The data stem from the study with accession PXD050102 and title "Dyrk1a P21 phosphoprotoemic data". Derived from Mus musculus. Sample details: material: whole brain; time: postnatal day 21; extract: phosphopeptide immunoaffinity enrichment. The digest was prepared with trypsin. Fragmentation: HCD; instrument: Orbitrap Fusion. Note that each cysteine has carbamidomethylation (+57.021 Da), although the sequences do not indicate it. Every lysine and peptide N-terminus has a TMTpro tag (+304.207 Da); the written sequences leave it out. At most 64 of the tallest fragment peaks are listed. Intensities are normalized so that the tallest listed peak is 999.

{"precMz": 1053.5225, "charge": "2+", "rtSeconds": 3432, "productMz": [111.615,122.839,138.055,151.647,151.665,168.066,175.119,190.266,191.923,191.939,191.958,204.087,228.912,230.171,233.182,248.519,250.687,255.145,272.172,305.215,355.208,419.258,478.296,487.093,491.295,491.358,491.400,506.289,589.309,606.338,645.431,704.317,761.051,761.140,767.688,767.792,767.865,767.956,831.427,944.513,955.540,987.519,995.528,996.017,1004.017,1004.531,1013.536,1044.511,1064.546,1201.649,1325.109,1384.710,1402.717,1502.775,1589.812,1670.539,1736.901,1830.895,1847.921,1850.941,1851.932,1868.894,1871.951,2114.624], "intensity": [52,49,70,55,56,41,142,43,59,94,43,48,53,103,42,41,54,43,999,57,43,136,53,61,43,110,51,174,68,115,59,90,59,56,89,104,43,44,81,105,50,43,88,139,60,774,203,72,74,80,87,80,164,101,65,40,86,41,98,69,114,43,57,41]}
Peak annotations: 175.119 is y1; 272.172 is y2; 704.317 is y6; 419.258 is b1; 506.289 is b2; 831.427 is b5; 944.513 is b6; 1201.649 is b9; 1402.717 is b11; 255.145 is y2-17; 355.208 is y3-98; 606.338 is y6-98; 1064.546 is y11-98; 1502.775 is y15-98; 1589.812 is y16-98; 1013.536 is b7-18; 1384.710 is b11-18; 1736.901 is b15-98; 478.296 is a2; 1004.531 is precursor-98(2+); 1044.511 is precursor-18(2+); 305.215 is tag ion
Suggested sequence: NSPNNISGISNPPGT[Phospho]PR, high, 98%
Theoretical neutral mass: 2105.0227 Da | Precursor mass error: +3.7 ppm | Explained intensity: 58% | Source protein: Single-stranded DNA-binding protein 3 (Ssbp3, Q9D032) | Residues whose order the peaks leave open: P3-N5, S7-I9, S10-N11, P12-T15